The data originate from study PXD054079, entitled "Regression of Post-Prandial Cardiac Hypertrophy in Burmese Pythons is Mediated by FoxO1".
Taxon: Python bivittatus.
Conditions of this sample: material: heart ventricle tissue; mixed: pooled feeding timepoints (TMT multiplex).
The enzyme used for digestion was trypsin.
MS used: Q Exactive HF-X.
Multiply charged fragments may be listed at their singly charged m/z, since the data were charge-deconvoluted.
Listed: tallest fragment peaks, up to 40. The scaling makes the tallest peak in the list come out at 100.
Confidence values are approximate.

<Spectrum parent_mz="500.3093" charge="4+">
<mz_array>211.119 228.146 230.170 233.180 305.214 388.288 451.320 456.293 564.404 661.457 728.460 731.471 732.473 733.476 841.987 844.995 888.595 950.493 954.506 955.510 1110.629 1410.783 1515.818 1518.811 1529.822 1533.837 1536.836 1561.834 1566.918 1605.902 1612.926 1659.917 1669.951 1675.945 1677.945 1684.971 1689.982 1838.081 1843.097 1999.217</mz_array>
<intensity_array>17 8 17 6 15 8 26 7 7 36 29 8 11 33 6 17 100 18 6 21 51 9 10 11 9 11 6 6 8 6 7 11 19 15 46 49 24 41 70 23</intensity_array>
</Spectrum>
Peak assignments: 305.21 -> intact tag | 451.32 -> y1 | 564.40 -> y2 | 661.46 -> y3 | 888.60 -> y5 | 1110.63 -> b4
Peptide matches:
1) [+304.2071]-K[+304.2071]EEDARPLK[+304.2071] 99%
PTMs: a TMTpro tag on the N-terminus, a TMTpro tag on K1 and a TMTpro tag on K9; Chemical formula: C70[13C]21H155N17[15N]6O25; Calculated monoisotopic mass: 1997.2091 Da; Error: -0.5 ppm; From protein: PGC-1 and ERR-induced regulator in muscle protein 1 (PERM1, A0A9F2R8S9); Residues: 302-310; Observed mass: 1997.208 Da